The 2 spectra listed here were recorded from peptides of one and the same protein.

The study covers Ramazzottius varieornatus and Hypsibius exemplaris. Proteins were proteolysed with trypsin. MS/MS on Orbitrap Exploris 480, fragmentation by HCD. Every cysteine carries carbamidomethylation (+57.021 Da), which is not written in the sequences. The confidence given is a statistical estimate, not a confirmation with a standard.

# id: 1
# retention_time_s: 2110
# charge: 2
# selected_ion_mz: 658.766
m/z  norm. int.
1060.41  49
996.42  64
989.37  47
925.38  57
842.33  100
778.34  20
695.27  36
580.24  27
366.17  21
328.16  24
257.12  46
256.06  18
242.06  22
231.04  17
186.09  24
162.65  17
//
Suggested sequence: AGQAM(ox)FDEM(ox)ER - confident, 99%
What each peak is:
842.33 → y6
1060.41 → y8
989.37 → y7
257.12 → b3
695.27 → y5
580.24 → y4
328.16 → b4
186.09 → int GQ
778.34 → y6-CH4SO

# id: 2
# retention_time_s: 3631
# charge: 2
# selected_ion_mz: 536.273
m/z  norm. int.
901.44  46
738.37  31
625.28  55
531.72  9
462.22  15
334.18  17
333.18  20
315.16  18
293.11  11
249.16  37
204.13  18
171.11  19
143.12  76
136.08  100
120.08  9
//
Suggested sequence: GIYIYEEGK - confident, 99%
What each peak is:
136.08 → imm. Y
143.12 → a2
625.28 → y5
901.44 → y7
738.37 → y6
333.18 → y3
171.11 → b2
204.13 → y2
315.16 → y3-H2O
334.18 → b3
462.22 → y4
293.11 → int YE

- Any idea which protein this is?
  Trifunctional enzyme subunit alpha, mitochondrial (BV898_14898, A0A9X6NJ75, Hypsibius exemplaris).

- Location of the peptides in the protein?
  AGQAMFDEMER (128-138), GIYIYEEGK (641-649).

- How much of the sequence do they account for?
  2% (20 of 800 residues).